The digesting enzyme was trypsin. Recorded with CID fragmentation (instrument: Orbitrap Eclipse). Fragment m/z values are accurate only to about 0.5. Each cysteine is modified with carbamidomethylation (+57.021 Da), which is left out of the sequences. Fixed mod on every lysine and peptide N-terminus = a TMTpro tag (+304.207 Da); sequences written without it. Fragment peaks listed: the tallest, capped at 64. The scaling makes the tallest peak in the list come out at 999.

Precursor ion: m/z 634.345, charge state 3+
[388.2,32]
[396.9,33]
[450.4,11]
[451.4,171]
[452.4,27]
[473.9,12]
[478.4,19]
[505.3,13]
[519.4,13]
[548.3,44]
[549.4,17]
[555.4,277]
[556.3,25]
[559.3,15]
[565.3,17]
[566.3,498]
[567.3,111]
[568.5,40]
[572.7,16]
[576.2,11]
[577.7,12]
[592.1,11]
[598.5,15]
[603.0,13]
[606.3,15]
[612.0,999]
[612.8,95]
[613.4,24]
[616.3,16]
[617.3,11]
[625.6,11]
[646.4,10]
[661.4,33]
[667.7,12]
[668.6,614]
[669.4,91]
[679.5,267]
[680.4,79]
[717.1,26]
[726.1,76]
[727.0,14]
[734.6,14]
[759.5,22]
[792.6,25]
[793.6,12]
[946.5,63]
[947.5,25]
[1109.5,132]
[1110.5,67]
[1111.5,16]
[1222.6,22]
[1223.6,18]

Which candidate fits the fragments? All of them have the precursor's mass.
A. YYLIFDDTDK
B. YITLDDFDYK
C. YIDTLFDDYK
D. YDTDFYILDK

D, namely YDTDFYILDK. Number of matched b and y ions: 4 for A, 2 for B, 3 for C and 10 for D.

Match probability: 0.99
Peak labels:
* 612.0 = b7++
* 668.6 = b8++
* 566.3 = y2+
* 555.4 = b6++ or a2+
* 679.5 = y3+
* 451.4 = y1+
* 1109.5 = b6+
* 567.3 = y2+ 13C
* 680.4 = y3+ 13C
* 726.1 = b9++
* 1110.5 = b6+ 13C
* 946.5 = b5+
* 548.3 = y2-H2O+
* 661.4 = y3-H2O+
* 396.9 = y4++
* 452.4 = y1+ 13C
* 792.6 = y4+
* 947.5 = b5+ 13C
* 1222.6 = b7+
* 1223.6 = b7+ 13C
* 549.4 = y2-H2O+ 13C
* 793.6 = y4+ 13C